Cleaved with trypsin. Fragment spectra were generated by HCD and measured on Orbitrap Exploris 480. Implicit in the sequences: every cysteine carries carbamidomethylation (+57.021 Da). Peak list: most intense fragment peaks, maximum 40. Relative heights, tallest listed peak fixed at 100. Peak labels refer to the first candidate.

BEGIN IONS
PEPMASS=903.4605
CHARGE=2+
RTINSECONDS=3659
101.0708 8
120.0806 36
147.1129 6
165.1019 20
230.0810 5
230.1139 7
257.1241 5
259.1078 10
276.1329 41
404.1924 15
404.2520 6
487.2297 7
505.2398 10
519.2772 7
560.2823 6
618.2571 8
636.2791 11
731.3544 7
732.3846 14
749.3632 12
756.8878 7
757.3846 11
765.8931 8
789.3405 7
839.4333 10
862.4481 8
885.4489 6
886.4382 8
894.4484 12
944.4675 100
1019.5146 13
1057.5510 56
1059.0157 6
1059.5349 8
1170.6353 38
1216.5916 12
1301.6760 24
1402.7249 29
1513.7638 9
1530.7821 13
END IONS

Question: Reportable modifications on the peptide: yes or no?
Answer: Negative.

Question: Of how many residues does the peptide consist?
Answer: Peptide length = 15 residues.

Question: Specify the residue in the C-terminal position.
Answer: K, that is, lysine.

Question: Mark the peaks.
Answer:
101.0708: immonium Q
120.0806: immonium F
147.1129: y1
230.1139: int. QT
257.1241: int. QQ
259.1078: b2-17
276.1329: b2
404.1924: b3
404.2520: y3
487.2297: b4-18
505.2398: b4
519.2772: y4
636.2791: b5
731.3544: b6-18
732.3846: y6
749.3632: b6
862.4481: b7
894.4484: precursor-18(2+)
944.4675: y8
1057.5510: y9
1170.6353: y10
1301.6760: y11
1402.7249: y12

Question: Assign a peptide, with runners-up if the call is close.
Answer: FQQTMILPDNVDKEK
Assignment confidence: almost certain, 99%

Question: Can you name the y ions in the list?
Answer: y1, y3, y4, y6, y8, y9, y10, y11 and y12.

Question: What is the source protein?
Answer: Heat shock protein (BT_0565, Q8AAA0, Bacteroides thetaiotaomicron), residues 73 to 87 (other genes whose proteins hold it: 5).